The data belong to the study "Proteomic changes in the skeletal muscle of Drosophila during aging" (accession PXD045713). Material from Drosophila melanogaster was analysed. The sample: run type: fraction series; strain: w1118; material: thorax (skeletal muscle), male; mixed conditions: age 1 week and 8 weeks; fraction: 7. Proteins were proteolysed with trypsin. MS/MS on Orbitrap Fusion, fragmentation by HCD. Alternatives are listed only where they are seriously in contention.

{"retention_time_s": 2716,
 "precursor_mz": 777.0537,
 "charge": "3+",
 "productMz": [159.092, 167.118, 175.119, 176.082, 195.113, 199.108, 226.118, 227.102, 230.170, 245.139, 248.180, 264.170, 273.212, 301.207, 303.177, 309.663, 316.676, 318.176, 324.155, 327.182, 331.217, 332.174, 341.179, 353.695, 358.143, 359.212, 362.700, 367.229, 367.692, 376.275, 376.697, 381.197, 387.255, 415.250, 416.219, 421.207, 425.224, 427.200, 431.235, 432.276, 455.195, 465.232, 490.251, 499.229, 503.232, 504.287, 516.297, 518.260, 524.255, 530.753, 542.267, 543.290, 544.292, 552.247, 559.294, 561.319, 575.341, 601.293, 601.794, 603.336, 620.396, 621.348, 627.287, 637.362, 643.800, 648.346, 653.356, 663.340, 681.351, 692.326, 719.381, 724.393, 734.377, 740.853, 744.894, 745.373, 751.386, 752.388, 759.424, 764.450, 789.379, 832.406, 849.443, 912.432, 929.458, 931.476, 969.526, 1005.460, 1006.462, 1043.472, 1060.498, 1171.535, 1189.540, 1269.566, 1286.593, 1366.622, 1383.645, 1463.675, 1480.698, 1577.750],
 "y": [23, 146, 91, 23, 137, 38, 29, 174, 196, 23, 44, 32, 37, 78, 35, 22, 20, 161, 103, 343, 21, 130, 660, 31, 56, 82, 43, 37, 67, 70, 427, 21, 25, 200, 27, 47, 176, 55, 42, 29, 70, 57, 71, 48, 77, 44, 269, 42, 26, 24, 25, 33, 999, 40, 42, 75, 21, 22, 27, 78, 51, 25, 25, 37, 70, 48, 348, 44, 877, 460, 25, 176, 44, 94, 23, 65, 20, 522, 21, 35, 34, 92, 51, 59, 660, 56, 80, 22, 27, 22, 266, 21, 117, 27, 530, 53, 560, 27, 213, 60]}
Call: [TMT6plex]-ANEHAPPPPEMPSWQQQR
Match confidence: 0.90
Formula: C99[13C]4H154N29[15N]O30S
Calculated mass: 2328.1272 Da
Error: +5.2 ppm
Explained intensity: 83%
Bond coverage: 17 of 17
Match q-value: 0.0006
Order taken from the database: none
Fragment annotation: {"159.092": "imm. W", "167.118": "internal PP-CO", "175.119": "y1", "195.113": "internal PP", "199.108": "internal PE-CO", "227.102": "internal PE", "230.170": "whole tag", "273.212": "a1", "301.207": "b1", "303.177": "y2", "324.155": "internal PPE", "332.174": "b4-H2O++", "341.179": "b4++", "358.143": "internal PEM", "367.692": "b5-H2O++", "376.697": "b5++", "387.255": "a2", "415.250": "b2", "416.219": "b6-H2O++", "421.207": "internal PPPE", "425.224": "b6++", "431.235": "y3", "455.195": "internal PPEM", "465.232": "y7++", "499.229": "internal PSWQ", "516.297": "a3", "518.260": "internal PPPPE", "530.753": "y8++", "542.267": "y4-NH3", "544.292": "b3", "552.247": "internal PPPEM", "559.294": "y4", "627.287": "internal PSWQQ", "643.800": "y10++", "653.356": "a4", "663.340": "b4-H2O", "681.351": "b4", "692.326": "y11++", "724.393": "a5", "734.377": "b5-H2O", "740.853": "y12++", "745.373": "y5", "752.388": "b5", "789.379": "y13++", "832.406": "y6", "849.443": "b6", "912.432": "y7-NH3", "929.458": "y7", "1006.462": "y17-NH3++", "1043.472": "y8-NH3", "1060.498": "y8", "1171.535": "y9-H2O", "1189.540": "y9", "1269.566": "y10-NH3", "1286.593": "y10", "1366.622": "y11-NH3", "1383.645": "y11", "1463.675": "y12-NH3", "1480.698": "y12", "1577.750": "y13"}